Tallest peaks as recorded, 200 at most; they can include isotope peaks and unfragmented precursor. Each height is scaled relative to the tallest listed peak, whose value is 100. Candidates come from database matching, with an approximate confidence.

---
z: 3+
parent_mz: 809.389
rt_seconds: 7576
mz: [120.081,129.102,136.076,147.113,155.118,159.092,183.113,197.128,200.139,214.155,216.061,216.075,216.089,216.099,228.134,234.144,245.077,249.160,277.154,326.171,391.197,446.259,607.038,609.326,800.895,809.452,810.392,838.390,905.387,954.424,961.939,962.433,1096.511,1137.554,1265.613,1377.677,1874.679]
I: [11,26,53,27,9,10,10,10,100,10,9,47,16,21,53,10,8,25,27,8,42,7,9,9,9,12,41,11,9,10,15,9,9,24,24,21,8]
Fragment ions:
mz,ion
147.11,y1
446.26,y4
609.33,y5
1137.55,y9
1265.61,y11
961.94,y17 2+
228.13,b2
391.20,b3
129.10,y1-H2O
200.14,a2
245.08,int(ED)
249.16,int(IY-CO)
277.15,int(IY)
136.08,imm Y
962.43,y17 2+ isotope
Shortlist: {"NIYILGEDENGAYIDHYGLEK": "fairly high, 90%"}
Calculated mass: 2425.1438 Da | Intensity explained: 59% | Cleavages seen: 8 of 20 | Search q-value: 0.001 | From protein: DNA-directed RNA polymerase subunit beta (rpoB, B9L7J6) | Measured neutral mass: 2425.145 Da

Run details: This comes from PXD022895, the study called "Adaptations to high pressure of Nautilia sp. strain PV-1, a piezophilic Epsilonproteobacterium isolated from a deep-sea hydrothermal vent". The material is from Nautilia sp. PV-1. The study examines how hydrostatic pressure affects protein expression in a piezophilic, thermophilic, chemolithoautotrophic deep-sea vent bacterium. Cells were grown in a high-pressure continuous culture at high pressure (20 MPa) and low pressure, and in low-pressure batch culture, and compared by label-free spectral-counting proteomics with two biological and two technical replicates. The sample: strain: PV-1; material: cells; genome: NZ_CP026530. Peptides were produced with trypsin as the protease. Analysis was carried out on Q Exactive HF.